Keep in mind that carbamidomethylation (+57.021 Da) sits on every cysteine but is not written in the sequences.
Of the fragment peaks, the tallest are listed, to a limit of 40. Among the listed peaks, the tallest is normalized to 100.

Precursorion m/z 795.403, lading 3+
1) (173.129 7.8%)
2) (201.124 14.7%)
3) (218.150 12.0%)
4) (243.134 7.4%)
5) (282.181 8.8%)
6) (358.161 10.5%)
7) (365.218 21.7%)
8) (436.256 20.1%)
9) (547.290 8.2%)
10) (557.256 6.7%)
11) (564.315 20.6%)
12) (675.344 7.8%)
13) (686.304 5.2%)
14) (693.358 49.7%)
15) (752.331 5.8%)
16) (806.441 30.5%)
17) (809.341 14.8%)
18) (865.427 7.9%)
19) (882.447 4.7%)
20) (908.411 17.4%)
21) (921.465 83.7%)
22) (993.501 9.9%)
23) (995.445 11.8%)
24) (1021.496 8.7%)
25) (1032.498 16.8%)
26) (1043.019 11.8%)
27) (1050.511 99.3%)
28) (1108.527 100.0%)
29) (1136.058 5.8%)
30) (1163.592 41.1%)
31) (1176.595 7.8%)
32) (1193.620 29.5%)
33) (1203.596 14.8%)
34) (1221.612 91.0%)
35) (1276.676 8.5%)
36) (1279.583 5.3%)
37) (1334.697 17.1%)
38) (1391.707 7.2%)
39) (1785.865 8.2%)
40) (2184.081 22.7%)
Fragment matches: 218.150 y2 +AK; 365.218 y3 +F; 436.256 y4 +A; 564.315 y5 +Q; 693.358 y6 +E; 806.441 y7 +L; 921.465 y8 +D; 1050.511 y9 +E; 1163.592 y10 +L; 1276.676 y11 +L; 1391.707 y12 +D; 1785.865 y15 +HEQ; 1043.019 y18++ +GIE; 2184.081 y19 +V; 1136.058 y20++ +S; 201.124 b2 +LS; 993.501 b9; 1108.527 b10 +D; 1221.612 b11 +L; 1334.697 b12 +L; 547.290 y5-NH3; 675.344 y6-H2O; 1032.498 y9-H2O; 282.181 b3-H2O; 1203.596 b11-H2O; 173.129 a2; 1193.620 a11; 243.134 IE internal; 358.161 LED internal
ID: LSVGIEHEQDLLEDLEQAFAK
Match confidence: 0.99
PTMs: none | Elemental formula: C105H166N26O37 | Bond coverage: 15 of 20 | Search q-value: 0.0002 | Measured neutral mass: 2383.187 Da | Order not fixed by the main ion series: G4-E6, H7-Q9, A20-K21

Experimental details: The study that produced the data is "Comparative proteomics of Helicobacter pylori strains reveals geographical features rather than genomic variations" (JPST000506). Recorded for this sample: organism: Helicobacter pylori. Digestion of the proteins employed trypsin.